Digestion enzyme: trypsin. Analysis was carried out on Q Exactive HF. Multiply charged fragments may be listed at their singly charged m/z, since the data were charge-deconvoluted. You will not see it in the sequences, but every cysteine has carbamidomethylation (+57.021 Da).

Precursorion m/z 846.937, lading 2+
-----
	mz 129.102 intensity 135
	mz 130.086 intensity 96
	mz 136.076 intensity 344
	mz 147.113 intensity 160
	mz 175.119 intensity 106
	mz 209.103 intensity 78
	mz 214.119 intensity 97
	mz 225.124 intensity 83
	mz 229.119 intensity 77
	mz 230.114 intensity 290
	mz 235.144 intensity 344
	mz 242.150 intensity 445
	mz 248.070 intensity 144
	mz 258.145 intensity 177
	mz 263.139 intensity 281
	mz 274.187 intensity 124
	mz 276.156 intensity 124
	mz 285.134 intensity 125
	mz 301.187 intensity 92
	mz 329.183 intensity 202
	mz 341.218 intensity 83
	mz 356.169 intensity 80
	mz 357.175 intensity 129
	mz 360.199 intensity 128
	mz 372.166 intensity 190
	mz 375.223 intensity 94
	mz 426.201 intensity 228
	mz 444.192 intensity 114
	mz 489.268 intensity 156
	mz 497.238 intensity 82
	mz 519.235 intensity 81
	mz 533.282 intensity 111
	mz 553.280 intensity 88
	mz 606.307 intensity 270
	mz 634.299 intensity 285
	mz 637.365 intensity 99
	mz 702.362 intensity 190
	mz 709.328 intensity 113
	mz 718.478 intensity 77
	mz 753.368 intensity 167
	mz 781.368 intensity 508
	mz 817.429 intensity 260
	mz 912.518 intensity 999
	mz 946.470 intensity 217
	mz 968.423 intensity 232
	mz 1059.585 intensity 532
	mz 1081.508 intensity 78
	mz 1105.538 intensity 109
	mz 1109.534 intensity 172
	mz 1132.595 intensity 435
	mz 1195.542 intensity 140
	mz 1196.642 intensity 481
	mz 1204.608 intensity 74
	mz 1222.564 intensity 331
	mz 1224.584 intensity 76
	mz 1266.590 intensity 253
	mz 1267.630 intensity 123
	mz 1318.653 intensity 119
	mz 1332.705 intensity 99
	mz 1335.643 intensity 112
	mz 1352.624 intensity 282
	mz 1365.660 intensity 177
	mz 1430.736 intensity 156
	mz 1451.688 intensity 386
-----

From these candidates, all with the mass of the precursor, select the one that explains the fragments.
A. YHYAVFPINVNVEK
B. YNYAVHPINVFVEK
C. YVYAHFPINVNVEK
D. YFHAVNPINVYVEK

C
b and y ions that find a matching peak: 12 for A, 4 for B, 17 for C and 6 for D.

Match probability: 99%
Assignments: 129.102 = y1-H2O, 130.086 = y1-NH3, 136.076 = imm. Y, 147.113 = y1, 209.103 = internal-AH, 214.119 = internal-NV, 229.119 = internal-VE, 235.144 = a2, 258.145 = y2-H2O, 263.139 = b2, 276.156 = y2, 285.134 = internal-HF, 356.169 = internal-AHF, 372.166 = internal-YAH, 375.223 = y3, 426.201 = b3, 489.268 = y4, 497.238 = b4, 519.235 = internal-YAHF, 553.280 = b9^2+, 606.307 = a5, 634.299 = b5, 637.365 = internal-PINVNV, 753.368 = a6, 781.368 = b6, 912.518 = y8, 1059.585 = y9, 1105.538 = b9, 1196.642 = y10, 1204.608 = b10, 1318.653 = b11, 1430.736 = y12